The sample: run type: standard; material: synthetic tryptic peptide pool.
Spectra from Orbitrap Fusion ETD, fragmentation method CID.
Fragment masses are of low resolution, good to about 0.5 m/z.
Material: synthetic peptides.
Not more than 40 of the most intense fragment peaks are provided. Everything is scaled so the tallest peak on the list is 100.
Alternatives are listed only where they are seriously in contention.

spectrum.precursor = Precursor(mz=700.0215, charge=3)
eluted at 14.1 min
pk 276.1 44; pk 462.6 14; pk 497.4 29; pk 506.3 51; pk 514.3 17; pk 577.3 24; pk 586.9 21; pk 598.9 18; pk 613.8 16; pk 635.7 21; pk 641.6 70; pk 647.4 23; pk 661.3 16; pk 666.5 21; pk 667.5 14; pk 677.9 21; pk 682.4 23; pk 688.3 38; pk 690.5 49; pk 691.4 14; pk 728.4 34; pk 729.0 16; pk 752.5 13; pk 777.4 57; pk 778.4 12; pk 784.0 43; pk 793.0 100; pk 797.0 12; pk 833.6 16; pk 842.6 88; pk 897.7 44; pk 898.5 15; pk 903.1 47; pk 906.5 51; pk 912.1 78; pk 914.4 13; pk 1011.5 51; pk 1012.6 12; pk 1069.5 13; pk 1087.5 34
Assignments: 793.0 = y14++; 842.6 = y15++; 912.1 = b17++; 777.4 = y7; 906.5 = y16++; 506.3 = y4; 1011.5 = y9; 690.5 = y6; 903.1 = b17-H2O++; 276.1 = y2; 728.4 = y13++; 1087.5 = b10; 497.4 = y9-H2O++; 577.3 = y5; 647.4 = y17+++; 677.9 = y12++; 666.5 = y18+++; 514.3 = b5; 661.3 = b12++; 613.8 = y11++; 833.6 = y15-H2O++; 691.4 = y6 isotope; 752.5 = b14-H2O++; 914.4 = y8; 1069.5 = b10-H2O; 778.4 = y7 isotope; 797.0 = b15++; 1012.6 = y9 isotope
Peptide candidates:
  TGQQVETKSQPHSLATETR 99%
Formula: C86H144N28O33
Calculated monoisotopic mass: 2097.0451 Da
Precursor error: -1.1 ppm
Explained intensity: 74%
Bonds covered: 15 of 18
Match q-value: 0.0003